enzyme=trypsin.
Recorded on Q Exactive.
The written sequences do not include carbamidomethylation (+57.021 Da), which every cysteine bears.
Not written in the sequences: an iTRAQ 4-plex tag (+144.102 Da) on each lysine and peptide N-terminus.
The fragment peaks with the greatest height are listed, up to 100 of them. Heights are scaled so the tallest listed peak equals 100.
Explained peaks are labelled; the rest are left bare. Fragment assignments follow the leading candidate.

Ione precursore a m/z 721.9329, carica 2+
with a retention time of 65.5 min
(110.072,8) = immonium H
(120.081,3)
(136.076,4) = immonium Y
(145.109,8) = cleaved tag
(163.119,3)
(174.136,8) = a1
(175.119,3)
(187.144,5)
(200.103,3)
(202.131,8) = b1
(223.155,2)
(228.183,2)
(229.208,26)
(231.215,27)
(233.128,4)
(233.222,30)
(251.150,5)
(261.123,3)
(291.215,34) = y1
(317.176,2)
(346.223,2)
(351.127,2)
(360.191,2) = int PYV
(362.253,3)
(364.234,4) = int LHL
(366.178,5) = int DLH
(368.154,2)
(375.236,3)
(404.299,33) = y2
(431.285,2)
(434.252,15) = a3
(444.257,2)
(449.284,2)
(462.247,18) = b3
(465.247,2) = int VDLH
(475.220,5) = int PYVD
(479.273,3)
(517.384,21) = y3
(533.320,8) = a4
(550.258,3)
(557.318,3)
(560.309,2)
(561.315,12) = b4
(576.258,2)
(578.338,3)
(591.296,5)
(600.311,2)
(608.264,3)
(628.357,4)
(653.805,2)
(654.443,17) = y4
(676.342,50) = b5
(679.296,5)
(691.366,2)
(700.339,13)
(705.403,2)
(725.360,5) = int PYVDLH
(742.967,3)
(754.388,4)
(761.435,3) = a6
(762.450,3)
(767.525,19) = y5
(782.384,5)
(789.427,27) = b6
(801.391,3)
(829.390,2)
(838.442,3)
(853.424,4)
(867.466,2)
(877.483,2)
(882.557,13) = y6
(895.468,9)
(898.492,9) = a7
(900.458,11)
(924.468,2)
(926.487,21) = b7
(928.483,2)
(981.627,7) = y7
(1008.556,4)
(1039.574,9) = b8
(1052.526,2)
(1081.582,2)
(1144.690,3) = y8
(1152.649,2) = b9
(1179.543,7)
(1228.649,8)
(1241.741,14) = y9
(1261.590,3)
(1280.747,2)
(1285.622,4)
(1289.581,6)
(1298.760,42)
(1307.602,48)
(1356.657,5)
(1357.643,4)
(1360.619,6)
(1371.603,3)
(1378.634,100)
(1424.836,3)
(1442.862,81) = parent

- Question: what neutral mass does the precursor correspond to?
  1441.851 Da, obtained as 2 × (m/z − 1.00728).

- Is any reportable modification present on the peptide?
  No reportable modification.

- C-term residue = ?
  Lysine [K].

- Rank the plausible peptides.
  GPYVDLHLLK - 0.99

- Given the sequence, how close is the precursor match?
  The m/z should be 721.9341 in theory, so the error is -1.7 ppm.

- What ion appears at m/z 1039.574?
  Peak m/z 1039.574 -> b8: the first 8 residues (GPYVDLHL), charge 1+.

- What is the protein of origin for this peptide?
  Small ribosomal subunit protein uS19 (rpsS, Q5F5T1), residues 8 to 17.

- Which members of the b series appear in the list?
  b1, b3, b4, b5, b6, b7, b8 and b9.